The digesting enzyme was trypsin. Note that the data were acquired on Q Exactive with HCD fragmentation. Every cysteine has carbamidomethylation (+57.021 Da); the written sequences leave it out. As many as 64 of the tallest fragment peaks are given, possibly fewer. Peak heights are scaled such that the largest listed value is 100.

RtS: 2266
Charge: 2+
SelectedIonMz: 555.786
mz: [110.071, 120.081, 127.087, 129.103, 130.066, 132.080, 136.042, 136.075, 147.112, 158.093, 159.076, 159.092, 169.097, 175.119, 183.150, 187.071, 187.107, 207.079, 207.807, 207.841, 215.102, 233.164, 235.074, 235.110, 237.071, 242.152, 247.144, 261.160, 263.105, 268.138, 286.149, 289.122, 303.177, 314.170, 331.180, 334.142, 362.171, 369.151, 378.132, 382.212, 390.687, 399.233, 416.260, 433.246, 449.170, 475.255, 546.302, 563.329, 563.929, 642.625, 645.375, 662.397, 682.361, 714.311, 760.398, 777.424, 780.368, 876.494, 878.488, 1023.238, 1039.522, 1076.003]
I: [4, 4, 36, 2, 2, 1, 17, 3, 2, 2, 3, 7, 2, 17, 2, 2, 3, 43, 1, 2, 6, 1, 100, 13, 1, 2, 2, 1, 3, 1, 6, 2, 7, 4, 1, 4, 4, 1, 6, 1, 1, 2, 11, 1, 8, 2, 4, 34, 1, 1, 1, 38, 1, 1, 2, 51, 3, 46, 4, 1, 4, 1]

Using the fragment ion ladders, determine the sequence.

The precursor appears at m/z 555.786 with charge 2+; its neutral mass is 1109.557 Da.

y series, C-terminal end first, starting from the mass of water plus a proton (19.018):
y1 175.119: +156.101 = R
y2 303.177: +128.058 = Q
y3 416.260: +113.083 = L/I
y4 563.329: +147.069 = F
y5 662.397: +99.068 = V
y6 777.424: +115.027 = D
y7 876.494: +99.070 = V
y8 1039.522: +163.028 = M(+31.99)
What remains between the final y ion and the whole peptide (MH+)? 71.04 = A

In the b series, reading runs from the N-terminus and begins at a proton (1.007):
b2 235.074: +234.067 = possibly M(+15.99) + S (order not shown)
b3 334.142: +99.068 = V
b4 449.170: +115.028 = D

The matched peptide is AM[Dioxidation]VDVFLQR, calculated mass 1109.554 Da. These steps cannot tell L from I.

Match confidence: 90%
Interpreted peaks: 175.119 (y1), 303.177 (y2), 416.260 (y3), 563.329 (y4), 662.397 (y5), 777.424 (y6), 876.494 (y7), 1039.522 (y8), 235.074 (b2), 334.142 (b3), 449.170 (b4), 158.093 (y1-NH3), 286.149 (y2-NH3), 399.233 (y3-NH3), 546.302 (y4-NH3), 645.375 (y5-NH3), 760.398 (y6-NH3), 207.079 (a2), 187.107 (int(VD-CO)), 215.102 (int(VD)), 233.164 (int(FL-CO)), 235.110 (int(M[Dioxidation]V-CO)), 242.152 (int(LQ)), 247.144 (int(VF)), 261.160 (int(FL)), 263.105 (int(M[Dioxidation]V)), 314.170 (int(VDV)), 362.171 (int(DVF)), 378.132 (int(M[Dioxidation]VD)), 475.255 (int(DVFL)), 120.081 (imm F)